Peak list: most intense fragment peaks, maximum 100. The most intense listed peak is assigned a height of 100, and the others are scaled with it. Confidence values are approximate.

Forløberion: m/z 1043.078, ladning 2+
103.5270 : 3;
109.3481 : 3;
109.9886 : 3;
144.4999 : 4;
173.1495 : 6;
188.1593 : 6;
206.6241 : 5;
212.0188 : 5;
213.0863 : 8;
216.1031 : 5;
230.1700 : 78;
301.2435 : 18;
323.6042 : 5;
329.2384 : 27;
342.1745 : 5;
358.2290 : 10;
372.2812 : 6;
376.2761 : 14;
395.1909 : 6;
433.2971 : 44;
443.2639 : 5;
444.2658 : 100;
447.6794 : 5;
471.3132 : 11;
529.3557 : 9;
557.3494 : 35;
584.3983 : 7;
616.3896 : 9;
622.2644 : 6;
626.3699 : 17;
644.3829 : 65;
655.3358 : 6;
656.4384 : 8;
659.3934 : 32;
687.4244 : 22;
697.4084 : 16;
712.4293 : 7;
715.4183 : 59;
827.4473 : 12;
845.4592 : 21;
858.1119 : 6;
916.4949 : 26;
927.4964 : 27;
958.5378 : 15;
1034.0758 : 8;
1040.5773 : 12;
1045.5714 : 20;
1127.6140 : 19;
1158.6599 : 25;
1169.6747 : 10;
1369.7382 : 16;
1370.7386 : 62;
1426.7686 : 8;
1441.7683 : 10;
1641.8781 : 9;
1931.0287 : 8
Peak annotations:
- y1 +K[TMT6plex], 376.2761
- y2 +G, 433.2971
- y4 +PE, 659.3934
- y6 +EG, 845.4592
- y7 +L, 958.5378
- y8 +S, 1045.5714
- y9 +L, 1158.6599
- y11 +PD, 1370.7386
- y12 +A, 1441.7683
- y14 +IS, 1641.8781
- b1 +[TMT6plex]-V, 329.2384
- b2 +D, 444.2658
- b3 +I, 557.3494
- b4 +S, 644.3829
- b5 +A, 715.4183
- b7 +PD, 927.4964
- b8 +L, 1040.5773
- b9 +S, 1127.6140
- b11 +LE, 1369.7382
- b12 +G, 1426.7686
- y6-H2O, 827.4473
- b4-H2O, 626.3699
- b5-H2O, 697.4084
- a1, 301.2435
- a3, 529.3557
- a4, 616.3896
- a5, 687.4244
- p-H2O^2, 1034.0758
- internal PD, 213.0863
- whole tag, 230.1700
Peptide: [TMT6plex]-VDISAPDLSLEGPEGK[TMT6plex]
Certainty: almost certain, 99%
Chemical formula: C86[13C]8H155N19[15N]2O31; Monoisotopic mass: 2084.1407 Da; Matched intensity: 82%; Precursor neutral mass: 2084.141 Da

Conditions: The sample was taken from Canis lupus familiaris. The sample was digested using trypsin. The measurements were made on Orbitrap Fusion Lumos.